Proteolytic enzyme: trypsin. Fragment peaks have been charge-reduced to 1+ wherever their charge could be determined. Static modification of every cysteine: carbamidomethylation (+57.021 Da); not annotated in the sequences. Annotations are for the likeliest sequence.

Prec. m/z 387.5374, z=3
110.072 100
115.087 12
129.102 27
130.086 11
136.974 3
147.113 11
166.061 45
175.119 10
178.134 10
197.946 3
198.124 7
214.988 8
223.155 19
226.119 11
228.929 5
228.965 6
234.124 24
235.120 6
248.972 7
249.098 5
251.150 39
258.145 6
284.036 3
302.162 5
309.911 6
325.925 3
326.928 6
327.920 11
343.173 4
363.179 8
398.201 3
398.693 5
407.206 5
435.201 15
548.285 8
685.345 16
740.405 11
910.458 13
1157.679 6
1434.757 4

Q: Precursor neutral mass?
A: Neutral mass: 1159.590 Da; formula: (m/z − 1.00728) × 3.

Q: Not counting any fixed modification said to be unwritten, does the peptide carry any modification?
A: No, nothing to report.

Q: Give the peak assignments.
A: H immonium = 110.072, y1-H2O = 129.102, y1-NH3 = 130.086, y1 = 147.113, internal PQ-CO = 198.124, a2 = 223.155, internal PQ = 226.119, internal HP = 235.120, b2 = 251.150, y2-NH3 = 258.145, y5++ = 343.173, internal HPQ = 363.179, y6-NH3++ = 398.693, y6++ = 407.206, y3 = 435.201, y4 = 548.285, y5 = 685.345, y7 = 910.458

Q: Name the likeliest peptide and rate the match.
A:
1) IHPQHLCQK (high, 99%)